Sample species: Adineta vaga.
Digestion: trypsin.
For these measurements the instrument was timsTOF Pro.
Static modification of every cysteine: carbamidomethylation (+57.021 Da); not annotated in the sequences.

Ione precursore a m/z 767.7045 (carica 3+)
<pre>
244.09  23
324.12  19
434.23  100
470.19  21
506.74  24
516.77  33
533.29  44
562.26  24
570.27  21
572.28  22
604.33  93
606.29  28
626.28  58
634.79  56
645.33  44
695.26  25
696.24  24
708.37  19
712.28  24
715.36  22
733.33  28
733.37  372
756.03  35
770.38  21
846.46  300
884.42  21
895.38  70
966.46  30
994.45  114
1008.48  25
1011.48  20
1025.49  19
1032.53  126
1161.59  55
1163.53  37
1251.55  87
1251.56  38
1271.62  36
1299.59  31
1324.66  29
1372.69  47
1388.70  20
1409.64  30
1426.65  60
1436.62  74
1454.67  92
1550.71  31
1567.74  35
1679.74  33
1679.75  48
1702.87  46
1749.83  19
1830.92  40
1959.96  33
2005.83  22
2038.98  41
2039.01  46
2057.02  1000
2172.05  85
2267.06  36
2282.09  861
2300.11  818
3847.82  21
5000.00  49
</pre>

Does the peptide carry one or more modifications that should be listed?
None.

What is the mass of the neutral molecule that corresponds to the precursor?
First m/z − 1.00728, then × 3: 2300.092 Da.

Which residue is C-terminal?
Lysine (K)

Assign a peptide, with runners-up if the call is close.
  QDPEQQKASQEWIEAVTGEK 99%

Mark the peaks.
[(733.37, "y7"), (846.46, "y8"), (1032.53, "y9"), (994.45, "b9-H2O"), (434.23, "y4"), (604.33, "y6"), (626.28, "b11-H2O++"), (1161.59, "y10"), (1679.75, "b14-H2O"), (645.33, "y11++"), (533.29, "y5"), (1251.56, "b11-H2O"), (1271.62, "y11-H2O"), (516.77, "y9++"), (1550.71, "b13-H2O"), (562.26, "b10-NH3++"), (506.74, "b9++"), (244.09, "b2"), (572.28, "y10-H2O++"), (715.36, "y7-H2O"), (470.19, "b4"), (324.12, "b3-NH3")]

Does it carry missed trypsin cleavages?
Yes: after K7 (1 in all).